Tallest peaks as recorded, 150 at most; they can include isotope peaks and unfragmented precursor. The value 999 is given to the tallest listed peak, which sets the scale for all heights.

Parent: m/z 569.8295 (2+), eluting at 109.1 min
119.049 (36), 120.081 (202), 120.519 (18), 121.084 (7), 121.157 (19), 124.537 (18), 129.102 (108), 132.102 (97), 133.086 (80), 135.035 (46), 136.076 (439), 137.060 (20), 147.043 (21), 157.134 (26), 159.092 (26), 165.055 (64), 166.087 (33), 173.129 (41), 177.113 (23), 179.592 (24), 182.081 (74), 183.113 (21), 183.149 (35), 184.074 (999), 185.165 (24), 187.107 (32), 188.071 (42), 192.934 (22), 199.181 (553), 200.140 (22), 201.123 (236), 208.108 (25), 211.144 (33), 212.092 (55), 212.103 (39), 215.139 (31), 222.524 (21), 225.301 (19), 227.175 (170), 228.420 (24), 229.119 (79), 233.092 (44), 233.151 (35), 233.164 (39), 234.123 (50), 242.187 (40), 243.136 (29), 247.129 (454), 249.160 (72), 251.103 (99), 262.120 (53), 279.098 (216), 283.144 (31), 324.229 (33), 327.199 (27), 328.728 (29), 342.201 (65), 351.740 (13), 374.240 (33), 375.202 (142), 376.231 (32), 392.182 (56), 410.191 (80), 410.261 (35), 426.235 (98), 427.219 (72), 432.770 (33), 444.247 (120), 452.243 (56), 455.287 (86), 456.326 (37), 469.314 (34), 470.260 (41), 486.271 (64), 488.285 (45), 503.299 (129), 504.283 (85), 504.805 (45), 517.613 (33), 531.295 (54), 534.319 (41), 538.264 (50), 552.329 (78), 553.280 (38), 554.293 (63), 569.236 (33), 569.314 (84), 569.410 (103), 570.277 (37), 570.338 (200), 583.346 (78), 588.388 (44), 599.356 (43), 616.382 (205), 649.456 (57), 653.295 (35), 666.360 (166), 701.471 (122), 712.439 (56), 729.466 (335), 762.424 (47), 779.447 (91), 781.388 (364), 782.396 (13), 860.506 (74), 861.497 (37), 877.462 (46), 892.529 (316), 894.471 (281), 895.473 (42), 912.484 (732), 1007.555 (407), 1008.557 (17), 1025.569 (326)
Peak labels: F immonium = 120.081, F immonium 13C = 121.084, y1 = 132.102, Y immonium = 136.076, a2 = 199.181, b2 = 227.175, y2-18 = 229.119, internal NF-28 = 234.123, internal LK = 242.187, y2 = 247.129, internal YD-28 = 251.103, internal NF = 262.120, internal YD = 279.098, internal NFL = 375.202, y3-18 = 392.182, y3 = 410.191, b4 = 469.314, internal LKNF = 503.299, b8^2 = 504.283, internal NFLY = 538.264, a5 = 588.388, b5-17 = 599.356, b5 = 616.382, a6 = 701.471, b6-17 = 712.439, b6 = 729.466, b7 = 892.529, y7-18 = 894.471, y7-18 13C = 895.473, y7 = 912.484, b8 = 1007.555, b8 13C = 1008.557, y8 = 1025.569
Leading candidate: ILKNFLYDI
How sure: 0.99
PTMs: none; Calculated monoisotopic mass: 1137.6434 Da; Explained intensity: 53%; Backbone bonds with an ion: 7 of 8; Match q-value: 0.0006; Protein match: GMP synthase [glutamine-hydrolyzing] (GMPS, P49915); Taxon: Homo sapiens

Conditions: Sample source (organism): Homo sapiens. Conditions of this sample: material: primary tumor tissue (colon); clinical group: colorectal adenocarcinoma; extract: HLA class I peptides (W6/32 immunoprecipitation). Prep note: protease digestion skipped. Note that the instrument was Orbitrap Ascend.